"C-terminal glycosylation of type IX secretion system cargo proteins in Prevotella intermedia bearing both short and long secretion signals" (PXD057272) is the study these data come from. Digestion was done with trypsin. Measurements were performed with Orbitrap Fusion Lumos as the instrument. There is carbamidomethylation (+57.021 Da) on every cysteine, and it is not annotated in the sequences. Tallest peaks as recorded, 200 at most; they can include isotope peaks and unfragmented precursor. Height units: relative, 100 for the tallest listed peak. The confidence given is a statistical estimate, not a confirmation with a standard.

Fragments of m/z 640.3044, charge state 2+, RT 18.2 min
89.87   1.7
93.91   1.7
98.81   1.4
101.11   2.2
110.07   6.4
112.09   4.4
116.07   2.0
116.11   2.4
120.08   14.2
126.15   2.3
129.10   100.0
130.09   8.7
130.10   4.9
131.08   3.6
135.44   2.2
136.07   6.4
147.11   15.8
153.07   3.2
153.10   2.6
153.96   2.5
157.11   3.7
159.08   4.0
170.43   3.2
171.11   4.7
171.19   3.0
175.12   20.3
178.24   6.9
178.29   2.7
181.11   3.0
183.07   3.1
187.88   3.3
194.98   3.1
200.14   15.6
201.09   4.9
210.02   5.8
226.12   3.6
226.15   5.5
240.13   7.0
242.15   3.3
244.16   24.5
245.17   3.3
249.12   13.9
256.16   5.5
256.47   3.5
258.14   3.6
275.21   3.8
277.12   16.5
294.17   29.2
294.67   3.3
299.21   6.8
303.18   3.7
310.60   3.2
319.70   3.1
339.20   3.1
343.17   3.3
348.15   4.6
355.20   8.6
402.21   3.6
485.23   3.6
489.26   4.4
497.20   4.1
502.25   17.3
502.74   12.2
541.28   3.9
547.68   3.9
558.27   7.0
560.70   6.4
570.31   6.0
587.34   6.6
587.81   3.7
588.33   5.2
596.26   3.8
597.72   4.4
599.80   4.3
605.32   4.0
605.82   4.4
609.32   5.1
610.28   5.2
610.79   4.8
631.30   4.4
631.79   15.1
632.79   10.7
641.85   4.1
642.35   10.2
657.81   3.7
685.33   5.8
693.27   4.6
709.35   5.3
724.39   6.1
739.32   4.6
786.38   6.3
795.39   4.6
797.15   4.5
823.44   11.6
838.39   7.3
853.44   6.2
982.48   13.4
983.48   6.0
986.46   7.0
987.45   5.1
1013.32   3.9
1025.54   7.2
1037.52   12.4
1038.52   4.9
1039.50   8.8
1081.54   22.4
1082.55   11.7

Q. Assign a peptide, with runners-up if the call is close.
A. FEAETDQRQR (prob. 98%)

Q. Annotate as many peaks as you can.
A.
mz,ion
175.12,y1
303.18,y2
587.34,y4
402.21,y6²⁺
502.25,y8²⁺
277.12,b2
348.15,b3
693.27,b6
157.11,y1-H2O
570.31,y4-NH3
685.33,y5-NH3
343.17,y5-NH3²⁺
786.38,y6-NH3
986.46,y8-NH3
249.12,a2
631.30,prec-H2O²⁺
631.79,prec-NH3²⁺
112.09,imm(R-NH3)
120.08,imm(F)
502.74,y8²⁺ 13C
Probable second peptide in the scan: AKVEETHIEPK/2 at m/z 640.85, with y1 147.11, b2 200.14, y2 244.16, b3 299.21, y6 724.39, b7 795.39, y7 853.44, y8 982.48, b9 1037.52, y9 1081.54